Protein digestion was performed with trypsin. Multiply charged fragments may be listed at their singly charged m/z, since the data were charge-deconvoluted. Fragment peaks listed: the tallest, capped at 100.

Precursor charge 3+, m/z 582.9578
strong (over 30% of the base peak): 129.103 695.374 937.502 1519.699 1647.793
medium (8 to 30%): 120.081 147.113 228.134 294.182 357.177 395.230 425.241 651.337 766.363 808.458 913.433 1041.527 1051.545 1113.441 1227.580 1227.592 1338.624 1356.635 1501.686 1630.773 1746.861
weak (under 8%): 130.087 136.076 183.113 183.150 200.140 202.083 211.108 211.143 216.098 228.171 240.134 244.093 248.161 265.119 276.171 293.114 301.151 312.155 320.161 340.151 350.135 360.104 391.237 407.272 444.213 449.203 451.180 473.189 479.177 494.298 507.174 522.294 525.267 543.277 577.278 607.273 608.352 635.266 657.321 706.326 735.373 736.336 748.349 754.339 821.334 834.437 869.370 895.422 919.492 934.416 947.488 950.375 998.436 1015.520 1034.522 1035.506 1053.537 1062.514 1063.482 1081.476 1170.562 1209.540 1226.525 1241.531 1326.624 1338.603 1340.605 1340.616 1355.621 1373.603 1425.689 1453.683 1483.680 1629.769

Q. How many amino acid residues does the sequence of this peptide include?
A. Peptide length = 14 residues.

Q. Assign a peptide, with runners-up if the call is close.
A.
1) VKYEGEKFDEDLFK | 99%

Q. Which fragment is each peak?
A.
147.113  y1
294.182  y2
522.294  y4
651.337  y5
766.363  y6
913.433  y7
1041.527  y8
1170.562  y9
1227.592  y10
1356.635  y11
1519.699  y12
1647.793  y13
228.171  b2
391.237  b3
834.437  b7
1340.605  b11
1453.683  b12
129.103  y1-H2O
130.087  y1-NH3
276.171  y2-H2O
748.349  y6-H2O
895.422  y7-H2O
1338.624  y11-H2O
1501.686  y12-H2O
1629.769  y13-H2O
1630.773  y13-NH3
211.143  b2-NH3
1425.689  a12
577.278  precursor-NH3+++
1746.861  precursor
265.119  int(YE-CO)
293.114  int(YE)
350.135  int(YEG)
360.104  int(DED)
444.213  int(EGEK)
473.189  int(DEDL)
479.177  int(YEGE)
507.174  int(FDED)
120.081  imm. F
136.076  imm. Y